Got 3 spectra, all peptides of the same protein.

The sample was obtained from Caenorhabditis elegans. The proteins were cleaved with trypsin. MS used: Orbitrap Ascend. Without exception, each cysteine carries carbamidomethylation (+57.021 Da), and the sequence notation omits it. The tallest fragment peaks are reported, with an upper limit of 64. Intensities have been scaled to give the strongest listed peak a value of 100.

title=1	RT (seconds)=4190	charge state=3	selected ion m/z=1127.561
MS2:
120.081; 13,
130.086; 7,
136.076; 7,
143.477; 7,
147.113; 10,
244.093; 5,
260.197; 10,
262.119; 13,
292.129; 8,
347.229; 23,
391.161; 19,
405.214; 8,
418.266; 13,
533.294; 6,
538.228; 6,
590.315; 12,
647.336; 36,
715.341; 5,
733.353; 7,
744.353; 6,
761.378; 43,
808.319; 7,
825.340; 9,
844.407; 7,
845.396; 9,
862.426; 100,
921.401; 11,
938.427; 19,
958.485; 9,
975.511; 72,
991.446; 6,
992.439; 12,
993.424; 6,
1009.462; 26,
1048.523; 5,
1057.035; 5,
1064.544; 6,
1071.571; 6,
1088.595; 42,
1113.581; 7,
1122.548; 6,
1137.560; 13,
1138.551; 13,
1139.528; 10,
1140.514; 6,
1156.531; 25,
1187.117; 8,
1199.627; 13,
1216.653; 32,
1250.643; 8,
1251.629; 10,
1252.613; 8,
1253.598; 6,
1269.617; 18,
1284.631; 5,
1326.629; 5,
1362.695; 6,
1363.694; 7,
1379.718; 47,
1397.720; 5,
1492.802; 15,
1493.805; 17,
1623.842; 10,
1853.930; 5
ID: FNEFSEALAFLGTTTQMLYQLITNGGDASLK, probability 99%
Fragment ions: 147.113: y1; 260.197: y2; 347.229: y3; 418.266: y4; 533.294: y5; 590.315: y6; 647.336: y7; 761.378: y8; 862.426: y9; 975.511: y10; 1088.595: y11; 1216.653: y12; 1379.718: y13; 1492.802: y14; 1623.842: y15; 262.119: b2; 391.161: b3; 538.228: b4; 825.340: b7; 938.427: b8; 1009.462: b9; 1156.531: b10; 1269.617: b11; 1326.629: b12; 130.086: y1-NH3; 744.353: y8-NH3; 845.396: y9-NH3; 958.485: y10-NH3; 1071.571: y11-NH3; 1199.627: y12-NH3; 1362.695: y13-NH3; 808.319: b7-NH3; 921.401: b8-NH3; 991.446: b9-H2O; 992.439: b9-NH3; 244.093: internal-NE; 292.129: internal-YQ; 405.214: internal-LYQ; 120.081: Imm-F; 136.076: Imm-Y; 1363.694: y13-NH3 isotope; 1493.805: y14 isotope

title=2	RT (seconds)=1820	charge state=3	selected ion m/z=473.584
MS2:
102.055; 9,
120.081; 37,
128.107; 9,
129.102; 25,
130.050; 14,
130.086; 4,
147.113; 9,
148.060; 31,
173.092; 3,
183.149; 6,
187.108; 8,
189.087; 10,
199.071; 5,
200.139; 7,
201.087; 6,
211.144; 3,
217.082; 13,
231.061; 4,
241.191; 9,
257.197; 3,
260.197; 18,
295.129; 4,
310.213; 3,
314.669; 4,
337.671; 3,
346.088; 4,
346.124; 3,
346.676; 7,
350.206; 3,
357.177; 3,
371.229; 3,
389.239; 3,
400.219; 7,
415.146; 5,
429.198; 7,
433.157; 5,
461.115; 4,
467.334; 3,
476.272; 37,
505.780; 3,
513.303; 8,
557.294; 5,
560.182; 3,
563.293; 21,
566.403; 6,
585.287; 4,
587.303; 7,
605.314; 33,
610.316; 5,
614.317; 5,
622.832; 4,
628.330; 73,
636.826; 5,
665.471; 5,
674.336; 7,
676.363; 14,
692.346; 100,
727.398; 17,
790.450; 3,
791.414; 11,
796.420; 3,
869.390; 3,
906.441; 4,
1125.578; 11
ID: AKAELDVSESELK, probability 99%
Fragment ions: 147.113: y1; 260.197: y2; 389.239: y3; 476.272: y4; 605.314: y5; 692.346: y6; 346.676: y6(2+); 791.414: y7; 906.441: y8; 200.139: b2; 400.219: b4; 513.303: b5; 628.330: b6; 314.669: b6(2+); 727.398: b7; 636.826: b12(2+); 129.102: y1-H2O; 130.086: y1-NH3; 371.229: y3-H2O; 587.303: y5-H2O; 674.336: y6-H2O; 337.671: y6-H2O(2+); 796.420: b8-H2O; 173.092: internal-AE-CO; 187.108: internal-VS; 189.087: internal-SE-CO; 199.071: internal-SE-H2O; 201.087: internal-AE; 217.082: internal-SE; 346.124: internal-ESE; 429.198: internal-AELD; 433.157: internal-SESE; 102.055: Imm-E
Another precursor seems to contribute: KKPIVVDDDDFE, 3+, precursor 473.90. Ions: 148.060: y1; 257.197: b2; 295.129: y2; 467.334: b4; 566.403: b5; 665.471: b6; 1125.578: b10

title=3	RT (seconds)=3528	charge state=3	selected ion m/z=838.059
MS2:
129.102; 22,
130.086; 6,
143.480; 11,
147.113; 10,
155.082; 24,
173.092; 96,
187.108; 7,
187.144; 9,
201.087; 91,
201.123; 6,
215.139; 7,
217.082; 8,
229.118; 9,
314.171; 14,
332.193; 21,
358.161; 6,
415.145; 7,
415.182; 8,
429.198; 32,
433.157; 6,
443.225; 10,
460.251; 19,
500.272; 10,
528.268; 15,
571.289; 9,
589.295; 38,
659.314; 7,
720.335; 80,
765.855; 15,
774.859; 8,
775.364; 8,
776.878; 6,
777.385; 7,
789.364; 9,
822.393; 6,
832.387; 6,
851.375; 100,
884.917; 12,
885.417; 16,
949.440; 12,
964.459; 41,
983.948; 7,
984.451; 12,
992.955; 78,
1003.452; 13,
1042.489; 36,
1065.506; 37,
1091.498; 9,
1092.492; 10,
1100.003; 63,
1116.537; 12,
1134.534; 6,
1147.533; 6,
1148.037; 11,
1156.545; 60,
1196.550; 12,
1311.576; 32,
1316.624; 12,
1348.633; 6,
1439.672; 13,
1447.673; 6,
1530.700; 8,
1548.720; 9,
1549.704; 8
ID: AELDVSESELKDMTIMMEQGQK, probability 99%
Fragment ions: 147.113: y1; 332.193: y3; 460.251: y4; 589.295: y5; 720.335: y6; 851.375: y7; 964.459: y8; 1065.506: y9; 1196.550: y10; 1311.576: y11; 1439.672: y12; 776.878: y13(2+); 884.917: y15(2+); 949.440: y16(2+); 992.955: y17(2+); 1042.489: y18(2+); 1100.003: y19(2+); 1156.545: y20(2+); 201.087: b2; 314.171: b3; 429.198: b4; 528.268: b5; 1316.624: b12; 1447.673: b13; 1548.720: b14; 774.859: b14(2+); 129.102: y1-H2O; 130.086: y1-NH3; 443.225: y4-NH3; 571.289: y5-H2O; 983.948: y17-H2O(2+); 984.451: y17-NH3(2+); 1091.498: y19-NH3(2+); 1147.533: y20-H2O(2+); 1148.037: y20-NH3(2+); 1530.700: b14-H2O; 765.855: b14-H2O(2+); 822.393: b15-H2O(2+); 173.092: a2; 500.272: a5; 832.387: parent-NH3(3+); 187.108: internal-VS; 187.144: internal-TI-CO; 201.123: internal-LD-CO; 215.139: internal-TI; 217.082: internal-SE; 229.118: internal-LD; 358.161: internal-ELD; 433.157: internal-SESE; 775.364: b14(2+) isotope; 777.385: y13(2+) isotope; 885.417: y15(2+) isotope

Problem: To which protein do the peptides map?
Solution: Chromosome condensation protein dpy-27 (dpy-27, P48996).

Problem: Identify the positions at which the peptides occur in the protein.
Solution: AKAELDVSESELK (504-516), AELDVSESELKDMTIMMEQGQK (506-527), FNEFSEALAFLGTTTQMLYQLITNGGDASLK (1183-1213).

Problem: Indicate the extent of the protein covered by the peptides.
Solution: They account for 55 of the protein's 1469 residues (4%).